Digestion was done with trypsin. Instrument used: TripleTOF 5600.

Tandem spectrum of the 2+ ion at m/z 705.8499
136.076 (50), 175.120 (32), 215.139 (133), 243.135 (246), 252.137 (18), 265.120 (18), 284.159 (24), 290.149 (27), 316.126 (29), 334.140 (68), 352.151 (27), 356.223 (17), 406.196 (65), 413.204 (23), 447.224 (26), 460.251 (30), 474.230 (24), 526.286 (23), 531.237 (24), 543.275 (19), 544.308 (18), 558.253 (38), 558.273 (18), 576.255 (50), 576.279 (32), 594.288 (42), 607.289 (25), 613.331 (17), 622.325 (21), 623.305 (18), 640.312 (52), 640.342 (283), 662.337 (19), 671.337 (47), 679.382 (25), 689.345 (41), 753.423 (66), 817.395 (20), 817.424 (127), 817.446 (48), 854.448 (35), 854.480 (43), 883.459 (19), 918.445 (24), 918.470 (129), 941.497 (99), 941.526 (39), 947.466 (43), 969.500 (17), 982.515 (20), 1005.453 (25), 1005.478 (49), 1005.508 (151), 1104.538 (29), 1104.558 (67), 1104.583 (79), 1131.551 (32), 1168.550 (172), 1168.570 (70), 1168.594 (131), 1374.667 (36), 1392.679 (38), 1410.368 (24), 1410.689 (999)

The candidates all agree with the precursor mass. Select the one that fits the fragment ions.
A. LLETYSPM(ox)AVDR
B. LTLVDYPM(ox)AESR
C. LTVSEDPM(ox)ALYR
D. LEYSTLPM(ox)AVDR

Result: D, LEYSTLPM(ox)AVDR. b and y ions matched in the spectrum: 5 for A, 2 for B, 2 for C and 11 for D.

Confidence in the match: 0.99
What each peak is:
mz,ion
175.120,y1
290.149,y2
460.251,y4
607.289,y5
817.424,y7
918.470,y8
1005.508,y9
1168.570,y10
243.135,b2
406.196,b3
594.288,b5
640.342,y6-CH4SO
753.423,y7-CH4SO
854.480,y8-CH4SO
576.279,y10-NH3²⁺
640.312,y11-H2O²⁺
689.345,b6-H2O
215.139,a2
1410.689,parent
334.140,int. YST-H2O
352.151,int. YST
136.076,Y immonium